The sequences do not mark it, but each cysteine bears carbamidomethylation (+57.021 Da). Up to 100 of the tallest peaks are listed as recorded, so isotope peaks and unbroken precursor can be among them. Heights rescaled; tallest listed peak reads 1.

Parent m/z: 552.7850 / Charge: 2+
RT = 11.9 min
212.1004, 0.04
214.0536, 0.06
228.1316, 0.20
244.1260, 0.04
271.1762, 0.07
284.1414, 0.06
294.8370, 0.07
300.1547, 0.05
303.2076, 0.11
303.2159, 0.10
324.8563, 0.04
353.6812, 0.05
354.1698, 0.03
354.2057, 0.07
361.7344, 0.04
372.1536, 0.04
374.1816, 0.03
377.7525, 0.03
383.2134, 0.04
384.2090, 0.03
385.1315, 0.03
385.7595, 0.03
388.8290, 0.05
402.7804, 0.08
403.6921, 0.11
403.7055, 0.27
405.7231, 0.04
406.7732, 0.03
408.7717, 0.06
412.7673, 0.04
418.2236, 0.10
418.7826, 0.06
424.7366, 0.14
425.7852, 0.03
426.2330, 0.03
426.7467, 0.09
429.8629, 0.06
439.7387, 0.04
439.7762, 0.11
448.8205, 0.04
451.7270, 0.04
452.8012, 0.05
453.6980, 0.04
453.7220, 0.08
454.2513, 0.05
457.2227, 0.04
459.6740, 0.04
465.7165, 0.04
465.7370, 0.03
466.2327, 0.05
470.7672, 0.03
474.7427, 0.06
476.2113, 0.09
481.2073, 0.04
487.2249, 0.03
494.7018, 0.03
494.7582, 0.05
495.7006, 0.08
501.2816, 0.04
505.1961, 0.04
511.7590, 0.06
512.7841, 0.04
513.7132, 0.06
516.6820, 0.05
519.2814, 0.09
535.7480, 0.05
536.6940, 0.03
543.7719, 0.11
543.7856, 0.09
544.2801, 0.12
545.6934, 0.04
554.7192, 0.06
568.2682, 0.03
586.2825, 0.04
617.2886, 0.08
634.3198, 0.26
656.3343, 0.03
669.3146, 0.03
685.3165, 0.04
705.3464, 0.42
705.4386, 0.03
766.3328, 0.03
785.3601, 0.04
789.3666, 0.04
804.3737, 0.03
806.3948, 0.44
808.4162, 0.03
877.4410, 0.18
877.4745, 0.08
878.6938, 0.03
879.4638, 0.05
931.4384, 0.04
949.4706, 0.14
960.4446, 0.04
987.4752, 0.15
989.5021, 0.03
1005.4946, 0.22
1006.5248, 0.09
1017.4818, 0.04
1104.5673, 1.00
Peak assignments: 228.13 b3, 303.22 y2, 403.71 y7^2+, 457.22 b10-NH3^2+, 465.74 b10^2+, 466.23 y9-NH3^2+, 474.74 y9^2+, 501.28 y4-H2O, 519.28 y4, 543.79 prec-H2O^2+, 544.28 prec-NH3^2+, 568.27 b7-H2O, 586.28 b7, 617.29 y5-NH3, 634.32 y5, 669.31 b8-H2O, 705.35 y6, 789.37 y7-NH3, 806.39 y7, 877.44 y8, 931.44 y9-NH3, 987.48 y10-H2O, 1005.49 y10, 1104.57 prec
Peptide: VGAATADTDKR
Probability: 99%
Formula: C44H77N15O18
Monoisotopic mass: 1103.5571 Da
Precursor error: -1.5 ppm
Explained intensity: 50%
Protein match: Ferrichrome-iron receptor (CCNA_01856, A0A0H3C999)
Location: 485-495
Precursor neutral mass: 1103.555 Da
Peptide ends: one end was not made by the enzyme
Order taken from the database: T8-D9

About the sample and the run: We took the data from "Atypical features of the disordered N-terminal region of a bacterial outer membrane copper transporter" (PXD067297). Organism of origin: Caulobacter vibrioides NA1000. Experimental condition: strain: NA1000; medium: PYE. Proteolysis was carried out with trypsin. MS instrument: timsTOF Pro.